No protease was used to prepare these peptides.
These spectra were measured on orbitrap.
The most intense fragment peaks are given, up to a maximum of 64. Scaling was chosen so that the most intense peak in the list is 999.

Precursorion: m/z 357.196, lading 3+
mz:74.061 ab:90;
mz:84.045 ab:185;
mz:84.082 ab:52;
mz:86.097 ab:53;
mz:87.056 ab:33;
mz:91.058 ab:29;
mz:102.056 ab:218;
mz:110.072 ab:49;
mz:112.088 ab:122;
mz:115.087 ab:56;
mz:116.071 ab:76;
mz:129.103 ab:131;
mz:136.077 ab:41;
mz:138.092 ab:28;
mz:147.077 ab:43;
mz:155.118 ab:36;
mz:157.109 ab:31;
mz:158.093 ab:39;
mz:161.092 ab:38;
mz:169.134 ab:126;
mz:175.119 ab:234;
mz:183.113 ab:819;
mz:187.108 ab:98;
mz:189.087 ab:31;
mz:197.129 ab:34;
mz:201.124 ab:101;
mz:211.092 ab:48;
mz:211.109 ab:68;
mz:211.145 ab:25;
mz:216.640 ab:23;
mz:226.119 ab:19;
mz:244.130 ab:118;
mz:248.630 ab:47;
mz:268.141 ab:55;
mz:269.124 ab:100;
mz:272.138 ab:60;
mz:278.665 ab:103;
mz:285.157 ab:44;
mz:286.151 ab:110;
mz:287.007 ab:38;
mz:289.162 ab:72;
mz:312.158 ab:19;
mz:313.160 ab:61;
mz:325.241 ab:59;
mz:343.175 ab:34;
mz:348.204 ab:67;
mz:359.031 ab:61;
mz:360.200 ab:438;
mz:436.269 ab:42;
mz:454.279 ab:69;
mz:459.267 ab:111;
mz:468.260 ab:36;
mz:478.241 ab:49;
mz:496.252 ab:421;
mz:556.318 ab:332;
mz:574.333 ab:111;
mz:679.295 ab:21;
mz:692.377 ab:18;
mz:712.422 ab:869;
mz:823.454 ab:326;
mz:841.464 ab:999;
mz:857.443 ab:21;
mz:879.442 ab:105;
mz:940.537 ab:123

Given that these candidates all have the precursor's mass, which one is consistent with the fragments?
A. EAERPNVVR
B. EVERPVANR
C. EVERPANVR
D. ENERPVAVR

The answer is B. The matched b and y ions number 2 for A, 9 for B, 7 for C and 2 for D.

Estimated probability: 0.99
Fragment matches: 841.464 (y7) | 712.422 (y6) | 360.200 (y3) | 496.252 (b4-H2O) | 556.318 (y5) | 823.454 (y7-H2O) | 175.119 (y1) | 102.056 (a1) | 84.045 (immonium E-H2O) | 169.134 (internal PV-CO) | 940.537 (y8) | 112.088 (immonium R-NH3) | 459.267 (y4) | 286.151 (internal ER) | 278.665 (y5^2) | 201.124 (a2) | 289.162 (y2) | 211.109 (b2-H2O) | 348.204 (y6-NH3^2) | 272.138 (y2-NH3) | 268.141 (internal ER-H2O) | 248.630 (b4-H2O^2) | 285.157 (internal VAN) | 158.093 (y1-NH3) | 343.175 (y3-NH3) | 197.129 (internal PV) | 87.056 (immonium N) | 157.109 (y1-H2O) | 692.377 (b6-H2O)